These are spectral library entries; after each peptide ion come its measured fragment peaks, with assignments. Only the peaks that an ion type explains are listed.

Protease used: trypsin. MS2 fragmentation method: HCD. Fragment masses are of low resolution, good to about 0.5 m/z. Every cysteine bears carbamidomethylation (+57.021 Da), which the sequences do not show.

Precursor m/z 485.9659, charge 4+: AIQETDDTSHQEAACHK
147.1 | 179 "y1"
157.1 | 1000 "a2"
185.2 | 297 "b2"
266.2 | 234 "y2-18"
284.2 | 276 "y2"
313.2 | 66 "b3"
444.3 | 145 "y3"
515.3 | 106 "y4"
586.4 | 175 "y5"
587.3 | 71 "y5 M+1"
715.5 | 217 "y6"
716.5 | 63 "y6 M+1"
843.5 | 80 "y7"
980.6 | 59 "y8"
Chance of being right: 99%